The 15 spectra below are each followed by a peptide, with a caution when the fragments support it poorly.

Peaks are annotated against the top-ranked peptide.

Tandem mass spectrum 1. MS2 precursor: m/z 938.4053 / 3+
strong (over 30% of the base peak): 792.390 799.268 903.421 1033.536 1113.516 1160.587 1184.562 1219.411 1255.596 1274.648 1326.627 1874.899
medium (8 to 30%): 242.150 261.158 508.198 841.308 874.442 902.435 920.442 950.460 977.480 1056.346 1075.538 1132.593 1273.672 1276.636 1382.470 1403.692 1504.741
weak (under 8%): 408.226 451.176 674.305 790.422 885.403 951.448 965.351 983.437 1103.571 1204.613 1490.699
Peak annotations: IQ internal (242.150), y2 (261.158), y3 (408.226), b4 (451.176), b5 (508.198), y7 (792.390), b7 (799.268), b14++ (841.308), y8-H2O (902.435), y8-NH3 (903.421), y8 (920.442), y9 (1033.536), b9 (1056.346), y10 (1132.593), b10 (1219.411), b11 (1382.470)
Match: C(pyrocam)VHAGMC(cam)PC(cam)YYGNQVIQPSAEFNK
Reliability: 0.70

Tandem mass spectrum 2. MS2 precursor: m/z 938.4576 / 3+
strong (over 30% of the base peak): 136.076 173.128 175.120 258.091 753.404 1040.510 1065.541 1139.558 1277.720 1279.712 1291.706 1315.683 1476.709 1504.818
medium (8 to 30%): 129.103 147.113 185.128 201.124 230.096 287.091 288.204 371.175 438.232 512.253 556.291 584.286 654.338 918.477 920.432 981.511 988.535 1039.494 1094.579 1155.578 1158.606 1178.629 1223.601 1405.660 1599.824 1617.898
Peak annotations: a2 (173.128), y1 (175.120), b2 (201.124), y2 (288.204), y10 (988.535), y13 (1315.683), y15 (1599.824)
Match: SIMEEC(cam)GGVHIHFPTEGSGIDAVTIR as its M+1 isotope
Reliability: 0.60

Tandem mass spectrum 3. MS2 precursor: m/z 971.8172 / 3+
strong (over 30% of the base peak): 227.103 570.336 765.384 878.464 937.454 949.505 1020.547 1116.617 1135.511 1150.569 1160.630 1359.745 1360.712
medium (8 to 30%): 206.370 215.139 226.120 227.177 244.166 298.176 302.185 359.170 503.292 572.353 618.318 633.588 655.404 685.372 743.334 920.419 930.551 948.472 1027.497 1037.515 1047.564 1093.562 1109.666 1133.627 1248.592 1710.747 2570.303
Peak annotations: b3 (298.176), y4 (503.292), y5 (618.318), y6 (765.384), y7 (878.464), b8 (920.419), y8 (949.505), y9 (1020.547), y10-NH3 (1116.617), y10 (1133.627), b10 (1135.511), b11 (1248.592)
Match: SPLMSEFQSQISSNP(ox)ELAAIFDSIQR as its M+2 isotope
Reliability: 0.85
Other candidates: SPLM(ox)SEFQSQISSNPELAAIFDSIQR as its M+2 isotope - 0.05
Modified residues: oxidation on P15 | Chemical formula: C126H199N33O44S | Explained intensity: 44% | Source protein: Cullin-associated NEDD8-dissociated protein 1 (cand1, Q802V5) | Protein's organism: Danio rerio | Stretches of unproven order: S1-L3, M4-Q8, S9-Q10, S12-E16, S23-R26

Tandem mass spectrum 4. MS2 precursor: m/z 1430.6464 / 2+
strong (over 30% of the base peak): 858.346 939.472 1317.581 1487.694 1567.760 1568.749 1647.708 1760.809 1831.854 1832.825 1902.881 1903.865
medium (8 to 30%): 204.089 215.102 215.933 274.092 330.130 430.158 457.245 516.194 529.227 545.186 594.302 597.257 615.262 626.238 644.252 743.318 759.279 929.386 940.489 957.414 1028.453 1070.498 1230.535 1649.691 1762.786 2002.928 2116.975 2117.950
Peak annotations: b2 (215.102), DVD internal (330.130), DDAQ internal (430.158), y3 (457.245), y4 (594.302), b6-H2O (597.257), b6 (615.262), b7 (743.318), b8 (858.346), y7 (939.472), b9 (957.414), b10 (1028.453), y8 (1070.498), y9 (1230.535), y10 (1317.581), y12 (1487.694), y13 (1647.708), y14 (1760.809), y15 (1831.854), y16 (1902.881), y18 (2116.975)
Match: VDVDDAQDVAALC(cam)GISC(cam)MPTFHFYK as its M+1 isotope
Reliability: 0.99
Modified residues: carbamidomethylation on C13 and carbamidomethylation on C17 | Chemical formula: C125H187N31O40S3 | Explained intensity: 61% | Source protein: Thioredoxin (txnb, Q6DGI6) | Protein's organism: Danio rerio | Stretches of unproven order: V1-D2, V3-A6, G14-I15, P19-F21, F23-K25

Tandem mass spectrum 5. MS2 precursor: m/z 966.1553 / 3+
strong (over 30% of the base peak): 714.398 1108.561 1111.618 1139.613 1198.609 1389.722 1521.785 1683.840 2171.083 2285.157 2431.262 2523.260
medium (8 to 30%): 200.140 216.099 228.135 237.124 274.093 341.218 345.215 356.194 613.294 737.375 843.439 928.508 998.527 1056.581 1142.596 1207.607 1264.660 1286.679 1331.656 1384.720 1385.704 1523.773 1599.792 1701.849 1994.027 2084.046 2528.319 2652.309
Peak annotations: a2 (200.140), b2 (228.135), b3 (356.194), b5 (613.294), y20++ (1142.596), y21-NH3++ (1198.609), y12 (1384.720), y18 (2084.046), y19 (2171.083), y22-H2O (2523.260), y23-NH3 (2652.309)
Match: NLQQEISDLTEQLGETGK(cam)SIHELEK
Reliability: 0.10
Other candidates: NLQQEISDLTEQIGETGK(cam)SIHELEK - 0.10; NLQQEISDLTEQLGETGKSIH(cam)ELEK - 0.05

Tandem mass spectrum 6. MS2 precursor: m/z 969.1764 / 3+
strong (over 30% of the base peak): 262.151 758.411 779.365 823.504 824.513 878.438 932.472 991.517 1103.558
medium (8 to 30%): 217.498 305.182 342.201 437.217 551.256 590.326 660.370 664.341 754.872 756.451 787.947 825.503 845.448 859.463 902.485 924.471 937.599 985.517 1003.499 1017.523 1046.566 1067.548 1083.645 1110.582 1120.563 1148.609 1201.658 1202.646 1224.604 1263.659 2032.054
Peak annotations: y3 (305.182), y6 (660.370), y8 (902.485), b9 (1003.499), y10 (1148.609), b11 (1201.658), y11 (1263.659), y19-H2O (2032.054)
Match: LQHAGYSVFVVGVADVDFVELQNIASK
Reliability: 0.90
Modified residues: none | Chemical formula: C133H205N33O40 | Explained intensity: 17% | Source protein: Collagen alpha-1(XII) chain (col12a1b, A0A8M6YUY1) | Protein's organism: Danio rerio | Stretches of unproven order: L1-F9, G12-V16, F18-V19, E20-L21, Q22-I24, A25-K27

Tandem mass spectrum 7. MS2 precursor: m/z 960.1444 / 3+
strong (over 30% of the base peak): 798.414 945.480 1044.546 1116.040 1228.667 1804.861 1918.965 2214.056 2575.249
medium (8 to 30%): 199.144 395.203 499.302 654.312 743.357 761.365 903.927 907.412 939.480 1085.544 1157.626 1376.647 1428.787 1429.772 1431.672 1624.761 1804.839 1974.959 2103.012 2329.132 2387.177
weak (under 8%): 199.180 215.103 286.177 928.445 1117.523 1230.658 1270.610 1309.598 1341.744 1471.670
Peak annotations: a3 (286.177), y10 (1309.598), y19 (2329.132)
Match: AELPHLPEGTVFIYC(cam)Q(deam)VGDRPYWK as its M+2 isotope
Reliability: 0.25
Other candidates: AELPHLPEGTVFIYC(cam)QVGDRPYWK as its M+3 isotope - 0.20; YAFVNNEFPVILSIENHC(cam)SIQQQK - 0.05

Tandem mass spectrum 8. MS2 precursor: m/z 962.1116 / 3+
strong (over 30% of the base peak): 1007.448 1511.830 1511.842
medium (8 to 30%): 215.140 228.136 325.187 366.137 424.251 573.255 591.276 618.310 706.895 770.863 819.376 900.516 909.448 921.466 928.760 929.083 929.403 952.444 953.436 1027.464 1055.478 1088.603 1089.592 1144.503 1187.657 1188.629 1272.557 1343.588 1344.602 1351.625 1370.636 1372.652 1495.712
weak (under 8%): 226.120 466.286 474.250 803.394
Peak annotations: y6-H2O (573.255), y6 (591.276), b15++ (770.863), y8 (819.376), y10 (1007.448), y11 (1144.503), y12 (1272.557), y13 (1343.588), y13 M+1 (1344.602)
Match: VPFDASTLHDSPAMAAQHGMIDSGNGEK as its M+1 isotope
Reliability: 0.60

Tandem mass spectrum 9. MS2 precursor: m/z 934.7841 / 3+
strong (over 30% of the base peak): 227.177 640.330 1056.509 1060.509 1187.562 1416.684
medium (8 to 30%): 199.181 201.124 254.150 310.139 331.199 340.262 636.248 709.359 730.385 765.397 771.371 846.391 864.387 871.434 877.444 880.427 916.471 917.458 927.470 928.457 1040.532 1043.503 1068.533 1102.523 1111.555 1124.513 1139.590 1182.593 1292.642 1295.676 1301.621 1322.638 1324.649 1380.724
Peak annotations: VPG internal (254.150), y3 (331.199), y6 (640.330), y7 (771.371), b8 (864.387), y17++ (871.434), y9 (927.470), p-H2O+++ (928.457), y10 (1056.509), b10 (1060.509), b13 (1301.621)
Match: VDISYDGNPVPGSPFTVEGVMPPDPSK as its M+1 isotope
Reliability: 0.90
Modified residues: none | Chemical formula: C125H189N29O42S | Explained intensity: 35% | Source protein: Filamin-C isoform X1 (flncb, A0AC58J9J5) | Protein's organism: Danio rerio | Stretches of unproven order: V1-N8, P9-V10, P11-S13, P14-V17, G19-V20, P22-D24, P25-K27

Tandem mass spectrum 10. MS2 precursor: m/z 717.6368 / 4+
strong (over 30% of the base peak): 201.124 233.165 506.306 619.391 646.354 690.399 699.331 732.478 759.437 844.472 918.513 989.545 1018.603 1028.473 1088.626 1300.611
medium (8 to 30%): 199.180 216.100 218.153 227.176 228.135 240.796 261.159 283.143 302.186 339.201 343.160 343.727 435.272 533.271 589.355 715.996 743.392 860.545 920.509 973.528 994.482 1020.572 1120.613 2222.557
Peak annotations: b4 (339.201), PASS internal (343.160), y3 (435.272), y4 (506.306), y5 (619.391), y6 (732.478), y7 (860.545), y9 (1018.603)
Match: AGIPASSIFALHC(cam)SEPPISAQLLAFLR as its M+1 isotope
Reliability: 0.90
Modified residues: carbamidomethylation on C13 | Chemical formula: C131H208N34O36S | Explained intensity: 27% | Source protein: Actin-histidine N-methyltransferase (setd3, Q7SXS7) | Protein's organism: Danio rerio | Stretches of unproven order: A1-P4, A5-I18, S19-A20, F25-R27

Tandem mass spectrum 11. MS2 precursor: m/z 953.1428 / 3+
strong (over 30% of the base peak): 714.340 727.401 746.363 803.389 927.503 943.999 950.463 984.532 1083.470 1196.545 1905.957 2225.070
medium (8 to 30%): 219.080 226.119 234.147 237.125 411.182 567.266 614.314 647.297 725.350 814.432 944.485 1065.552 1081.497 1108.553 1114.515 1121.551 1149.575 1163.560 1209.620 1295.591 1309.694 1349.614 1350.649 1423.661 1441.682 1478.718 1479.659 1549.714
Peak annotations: a2 (237.125), y10 (1081.497)
Match: TYNVVLGSGQVVIGMEQGLTGM(ox)C(cam)IGEK as its M+1 isotope
Reliability: 0.35

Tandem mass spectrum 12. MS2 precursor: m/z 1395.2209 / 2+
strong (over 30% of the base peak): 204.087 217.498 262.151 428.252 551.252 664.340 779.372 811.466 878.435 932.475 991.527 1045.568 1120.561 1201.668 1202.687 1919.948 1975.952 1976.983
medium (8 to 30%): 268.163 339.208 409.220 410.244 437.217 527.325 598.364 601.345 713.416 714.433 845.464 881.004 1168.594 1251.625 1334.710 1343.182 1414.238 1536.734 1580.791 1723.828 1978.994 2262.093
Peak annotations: b3-H2O (268.163), b4-H2O (339.208), b5-H2O (410.244), b5 (428.252), b6 (527.325), b7 (598.364), b9 (811.466), y24++ (1251.625), y15 (1723.828), y17 (1919.948), y18 (1976.983)
Match: ALTAAVANVGPVSVGIDAMQ(deam)STFLYYK as its M+2 isotope
Reliability: 0.85
Modified residues: deamidation on Q20 | Chemical formula: C127H199N29O39S | Explained intensity: 26% | Source protein: Cathepsin K (ctsk, Q568D6) | Protein's organism: Danio rerio | Stretches of unproven order: A1-T3, N8-V9, P11-V12, S13-K27

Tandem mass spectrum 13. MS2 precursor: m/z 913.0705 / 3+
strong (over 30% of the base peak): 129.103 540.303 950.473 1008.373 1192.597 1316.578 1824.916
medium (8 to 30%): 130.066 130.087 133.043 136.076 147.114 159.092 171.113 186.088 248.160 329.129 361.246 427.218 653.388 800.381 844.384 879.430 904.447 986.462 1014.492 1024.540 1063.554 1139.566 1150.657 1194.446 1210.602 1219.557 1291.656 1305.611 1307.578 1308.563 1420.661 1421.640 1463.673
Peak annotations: y1-H2O (129.103), y1-NH3 (130.087), immonium Y (136.076), y1 (147.114), immonium W (159.092), b8 (1008.373), b9 (1194.446), y12 (1316.578)
Match: MDREETMDWILPADYDHAEAEAK as its M+1 isotope
Reliability: 0.60

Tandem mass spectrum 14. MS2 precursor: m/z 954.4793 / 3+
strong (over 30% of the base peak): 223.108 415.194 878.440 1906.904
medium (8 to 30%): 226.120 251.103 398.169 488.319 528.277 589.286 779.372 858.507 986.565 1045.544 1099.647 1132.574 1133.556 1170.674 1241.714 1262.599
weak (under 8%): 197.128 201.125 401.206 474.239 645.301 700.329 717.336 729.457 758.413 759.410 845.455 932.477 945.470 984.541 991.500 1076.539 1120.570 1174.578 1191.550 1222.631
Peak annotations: b2 (201.125), b4 (401.206), y4 (488.319), y6 (729.457), y7 (858.507), y16-H2O++ (878.440), y8 (986.565), y9 (1099.647), y10 (1170.674), y22++ (1174.578), y11 (1241.714)
Match: SLEALSSQ(deam)DGVC(cam)DSAVAALQEQLSLIR
Reliability: 0.50
Other candidates: SLEALSSQDGVC(cam)DSAVAALQEQLSLIR as its M+1 isotope - 0.40
Source protein: CAP-Gly domain-containing linker protein 1 isoform X1 (clip1a, A0AA54CQ70) | Protein's organism: Danio rerio

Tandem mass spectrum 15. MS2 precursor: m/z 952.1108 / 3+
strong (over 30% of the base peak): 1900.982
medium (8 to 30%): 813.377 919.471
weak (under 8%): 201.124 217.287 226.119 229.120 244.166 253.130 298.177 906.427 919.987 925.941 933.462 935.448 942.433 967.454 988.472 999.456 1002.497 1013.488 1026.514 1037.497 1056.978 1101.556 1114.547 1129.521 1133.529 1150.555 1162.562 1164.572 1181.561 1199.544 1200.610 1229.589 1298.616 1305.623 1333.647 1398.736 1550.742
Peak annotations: a2 (201.124), b2 (229.120), y6 (813.377), y16++ (925.941), y17-CH4SO++ (967.454), y17++ (999.456), y8 (1013.488), y18++ (1056.978), y10-H2O (1229.589)
Match: LDSPTNLDFSDVSTNSFTVHWM(ox)APR as its M+1 isotope
Reliability: 0.80
Other candidates: LDSPTNLDFSDVSTNSFTVHWMAP(ox)R as its M+1 isotope - 0.05
Source protein: Fibronectin (fn1b, A2CEW3) | Protein's organism: Danio rerio

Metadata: The sample is from Danio rerio. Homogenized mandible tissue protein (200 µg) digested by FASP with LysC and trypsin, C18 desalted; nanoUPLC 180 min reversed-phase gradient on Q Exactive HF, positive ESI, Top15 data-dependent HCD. The enzyme used for digestion was trypsin. Instrument: Q Exactive HF. Fragment m/z values are singly charged equivalents where a charge could be assigned, and as recorded otherwise.